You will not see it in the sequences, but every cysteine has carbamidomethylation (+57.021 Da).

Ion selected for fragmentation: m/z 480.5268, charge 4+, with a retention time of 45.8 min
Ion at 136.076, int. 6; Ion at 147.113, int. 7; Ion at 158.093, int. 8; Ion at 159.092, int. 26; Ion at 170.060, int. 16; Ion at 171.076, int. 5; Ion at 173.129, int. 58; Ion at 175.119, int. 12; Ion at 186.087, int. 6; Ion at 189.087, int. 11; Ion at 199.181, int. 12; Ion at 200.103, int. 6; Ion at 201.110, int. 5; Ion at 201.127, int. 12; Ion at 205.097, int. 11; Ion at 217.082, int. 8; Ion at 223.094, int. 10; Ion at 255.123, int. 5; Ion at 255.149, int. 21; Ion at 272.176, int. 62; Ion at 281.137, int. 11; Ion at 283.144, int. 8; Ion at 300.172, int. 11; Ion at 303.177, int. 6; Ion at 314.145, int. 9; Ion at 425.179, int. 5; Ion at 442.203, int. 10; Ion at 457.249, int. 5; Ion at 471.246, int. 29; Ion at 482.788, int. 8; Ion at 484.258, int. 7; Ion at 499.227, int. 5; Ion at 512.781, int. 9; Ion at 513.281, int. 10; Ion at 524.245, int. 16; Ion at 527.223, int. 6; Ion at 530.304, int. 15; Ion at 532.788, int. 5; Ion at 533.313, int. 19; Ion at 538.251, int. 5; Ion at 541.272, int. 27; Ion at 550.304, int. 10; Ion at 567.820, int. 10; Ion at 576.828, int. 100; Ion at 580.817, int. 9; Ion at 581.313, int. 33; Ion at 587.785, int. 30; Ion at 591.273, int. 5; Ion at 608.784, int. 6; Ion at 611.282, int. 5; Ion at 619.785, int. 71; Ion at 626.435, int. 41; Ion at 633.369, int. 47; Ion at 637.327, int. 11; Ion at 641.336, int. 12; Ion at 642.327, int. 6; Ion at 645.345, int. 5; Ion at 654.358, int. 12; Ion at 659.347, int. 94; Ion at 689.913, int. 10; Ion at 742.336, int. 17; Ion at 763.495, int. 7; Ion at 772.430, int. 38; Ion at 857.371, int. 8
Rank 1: NAQAGVLISTNSHPILRK 99%
Modified residues: none
Cleavages seen: 11 of 17
Species: Homo sapiens
Measured neutral mass: 1918.078 Da
What each peak is: 147.113 y1 | 626.435 y5 | 763.495 y6 | 482.788 y8^2 | 533.313 y9^2 | 576.828 y10^2 | 633.369 y11^2 | 689.913 y12^2 | 186.087 b2 | 314.145 b3 | 442.203 b5 | 541.272 b6 | 654.358 b7 | 567.820 y10-H2O^2 | 425.179 b5-NH3 | 524.245 b6-NH3 | 637.327 b7-NH3 | 158.093 a2 | 513.281 a6

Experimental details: The sample analysed here came from Homo sapiens. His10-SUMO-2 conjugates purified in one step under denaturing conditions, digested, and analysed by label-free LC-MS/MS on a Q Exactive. Experimental condition: strain: U2OS; extract: His10-SUMO-2 conjugate purification (denaturing). The protease here was trypsin. Frag. method: HCD.